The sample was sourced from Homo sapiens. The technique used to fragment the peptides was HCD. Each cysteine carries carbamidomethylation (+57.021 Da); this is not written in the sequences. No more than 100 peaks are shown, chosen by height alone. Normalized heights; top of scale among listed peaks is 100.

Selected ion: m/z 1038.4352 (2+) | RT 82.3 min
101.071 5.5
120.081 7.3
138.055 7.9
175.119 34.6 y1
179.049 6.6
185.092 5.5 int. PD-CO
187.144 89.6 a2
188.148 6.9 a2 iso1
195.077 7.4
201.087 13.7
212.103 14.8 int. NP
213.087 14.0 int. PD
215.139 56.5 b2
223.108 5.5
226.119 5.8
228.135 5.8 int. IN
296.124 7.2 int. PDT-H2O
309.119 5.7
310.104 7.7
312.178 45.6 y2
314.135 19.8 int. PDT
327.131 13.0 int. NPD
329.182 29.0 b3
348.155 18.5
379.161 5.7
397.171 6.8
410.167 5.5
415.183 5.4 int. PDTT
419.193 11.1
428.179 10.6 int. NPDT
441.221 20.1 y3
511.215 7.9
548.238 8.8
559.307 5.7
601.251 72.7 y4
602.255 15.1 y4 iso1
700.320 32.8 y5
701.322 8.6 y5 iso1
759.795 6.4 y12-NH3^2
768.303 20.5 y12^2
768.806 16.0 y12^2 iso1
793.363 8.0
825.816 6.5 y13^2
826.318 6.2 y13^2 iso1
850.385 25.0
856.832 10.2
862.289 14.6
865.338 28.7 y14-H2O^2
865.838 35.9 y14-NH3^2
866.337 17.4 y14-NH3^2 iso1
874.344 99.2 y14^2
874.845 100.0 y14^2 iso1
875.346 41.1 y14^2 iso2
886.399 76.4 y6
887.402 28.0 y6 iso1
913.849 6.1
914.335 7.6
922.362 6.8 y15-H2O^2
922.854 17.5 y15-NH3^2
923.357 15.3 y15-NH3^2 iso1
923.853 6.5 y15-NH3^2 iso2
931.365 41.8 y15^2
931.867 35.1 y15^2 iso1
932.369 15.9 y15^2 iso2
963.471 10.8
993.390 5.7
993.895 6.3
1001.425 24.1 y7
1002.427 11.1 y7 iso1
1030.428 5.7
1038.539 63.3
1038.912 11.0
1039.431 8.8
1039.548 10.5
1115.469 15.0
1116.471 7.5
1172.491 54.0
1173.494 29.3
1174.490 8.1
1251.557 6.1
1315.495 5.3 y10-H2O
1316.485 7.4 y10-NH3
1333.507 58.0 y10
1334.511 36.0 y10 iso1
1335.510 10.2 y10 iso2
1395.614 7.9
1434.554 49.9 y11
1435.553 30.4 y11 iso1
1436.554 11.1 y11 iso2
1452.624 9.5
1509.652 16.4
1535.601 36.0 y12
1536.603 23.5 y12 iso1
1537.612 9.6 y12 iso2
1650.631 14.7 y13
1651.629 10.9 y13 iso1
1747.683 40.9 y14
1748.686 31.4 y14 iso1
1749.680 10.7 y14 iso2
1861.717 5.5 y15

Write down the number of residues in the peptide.
Peptide length = 17 residues.

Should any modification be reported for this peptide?
Yes. Modification(s): deamidation on N10.

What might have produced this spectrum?
TINPDTTCGN[Deamidated]DWVCEHR
Estimated probability: 99%

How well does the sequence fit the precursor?
From the calculated m/z, 1038.4309, an error of +4.1 ppm follows.